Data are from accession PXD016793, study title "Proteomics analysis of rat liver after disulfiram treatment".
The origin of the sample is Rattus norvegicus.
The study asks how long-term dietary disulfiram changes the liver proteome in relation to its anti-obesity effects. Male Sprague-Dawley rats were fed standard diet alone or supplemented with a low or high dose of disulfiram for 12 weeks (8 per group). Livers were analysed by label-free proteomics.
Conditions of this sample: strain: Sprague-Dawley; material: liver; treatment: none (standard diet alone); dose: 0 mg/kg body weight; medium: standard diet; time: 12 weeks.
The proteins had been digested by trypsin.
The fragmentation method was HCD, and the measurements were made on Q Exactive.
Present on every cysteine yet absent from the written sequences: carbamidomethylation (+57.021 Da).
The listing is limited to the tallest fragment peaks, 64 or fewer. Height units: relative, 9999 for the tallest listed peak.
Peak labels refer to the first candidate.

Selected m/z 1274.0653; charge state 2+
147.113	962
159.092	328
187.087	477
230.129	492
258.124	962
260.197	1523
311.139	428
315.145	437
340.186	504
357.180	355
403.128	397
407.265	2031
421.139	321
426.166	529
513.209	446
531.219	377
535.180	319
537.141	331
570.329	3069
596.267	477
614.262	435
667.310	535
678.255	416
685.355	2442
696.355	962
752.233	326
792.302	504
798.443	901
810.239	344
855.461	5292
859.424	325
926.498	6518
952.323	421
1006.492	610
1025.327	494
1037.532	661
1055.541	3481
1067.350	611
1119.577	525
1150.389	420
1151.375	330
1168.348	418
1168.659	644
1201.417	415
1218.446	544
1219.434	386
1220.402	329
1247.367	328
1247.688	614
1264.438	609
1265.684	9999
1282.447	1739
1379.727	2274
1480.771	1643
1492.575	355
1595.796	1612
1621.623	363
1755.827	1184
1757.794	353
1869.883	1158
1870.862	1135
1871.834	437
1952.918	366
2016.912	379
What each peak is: 147.113 [y1], 260.197 [y2], 407.265 [y3], 570.329 [y4], 685.355 [y5], 798.443 [y6], 855.461 [y7], 926.498 [y8], 1055.541 [y9], 1265.684 [y11], 1379.727 [y12], 1480.771 [y13], 1595.796 [y14], 1755.827 [y15], 1869.883 [y16], 2016.912 [y17], 258.124 [b2], 315.145 [b3], 531.219 [b5], 678.255 [b6], 792.302 [b7], 952.323 [b8], 1067.350 [b9], 1282.447 [b11], 1492.575 [b13], 1621.623 [b14], 1037.532 [y9-H2O], 1952.918 [y17-CH4SO], 513.209 [b5-H2O], 1150.389 [b10-H2O], 1151.375 [b10-NH3], 1218.446 [b11-CH4SO], 1264.438 [b11-H2O], 230.129 [a2], 311.139 [internal YF], 340.186 [internal PLE], 421.139 [internal GSEM(+15.99)], 426.166 [internal DYF], 537.141 [internal M(+15.99)NCD], 159.092 [W immonium]
Candidate: AWGSEM(+15.99)NCDTNPLEAGLDYFIK
Reliability: high, 99%
Not ruled out: none close
Elemental formula: C111H163N27O38S2; Monoisotopic mass: 2546.1094 Da; Error: +2.6 ppm; Explained intensity: 83%; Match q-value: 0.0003; Protein match: Dimethylglycine dehydrogenase, mitochondrial (Dmgdh, Q63342); Residues: 719-740; Neutral mass: 2546.116 Da; Residues the ladder does not order: A1-W2, S4-E5, P12-L13